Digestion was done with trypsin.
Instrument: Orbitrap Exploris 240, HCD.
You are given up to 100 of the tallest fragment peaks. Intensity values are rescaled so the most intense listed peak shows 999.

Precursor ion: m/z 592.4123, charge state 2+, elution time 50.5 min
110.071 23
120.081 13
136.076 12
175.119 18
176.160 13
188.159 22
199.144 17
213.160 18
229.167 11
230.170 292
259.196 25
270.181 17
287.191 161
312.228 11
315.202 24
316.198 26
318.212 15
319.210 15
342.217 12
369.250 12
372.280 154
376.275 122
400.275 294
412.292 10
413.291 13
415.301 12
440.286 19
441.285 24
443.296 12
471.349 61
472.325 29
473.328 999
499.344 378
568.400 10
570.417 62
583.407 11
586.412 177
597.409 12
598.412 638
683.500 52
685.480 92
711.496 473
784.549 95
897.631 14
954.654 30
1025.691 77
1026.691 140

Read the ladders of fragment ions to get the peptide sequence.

The 2+ precursor ion, m/z 592.4123, has neutral mass 1182.810 Da.

The y ladder begins at 19.018 (water plus a proton) and is read from the C-terminus:
y1 376.275: +357.257 = K(+229.16)
y2 473.328: +97.053 = P
y3 586.412: +113.084 = L/I
y4 685.480: +99.068 = V
y5 784.549: +99.069 = V
y6 897.631: +113.082 = L/I
Difference between MH+ and the last y ion: 286.19 = G with the terminal +229.16

b ladder (N-terminus first), start = proton (1.007):
b1 287.191: +286.184 = G with the terminal +229.16
b2 400.275: +113.084 = L/I
b3 499.344: +99.069 = V
b4 598.412: +99.068 = V
b5 711.496: +113.084 = L/I
Step from the last b ion to MH+ less water: 454.31 = maybe K(+229.16) + P; order not shown

The match is the peptide (+229.16)-GIVVIPK(+229.16). Its calculated mass is 1182.811 Da. These steps cannot tell L from I.

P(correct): 0.99
Fragment annotation: y(2) 473.328; b(4) 598.412; b(5) 711.496; b(3) 499.344; b(2) 400.275; cleaved tag 230.170; y(3) 586.412; b(1) 287.191; a(2) 372.280; y(1) 376.275; y(5) 784.549; y(4) 685.480; a(4) 570.417; a(3) 471.349; a(5) 683.500; a(1) 259.196; int(IV) 213.160; int(VV) 199.144; y(6) 897.631; int(IVV) 312.228; precursor-H2O++ 583.407; y(3)-H2O 568.400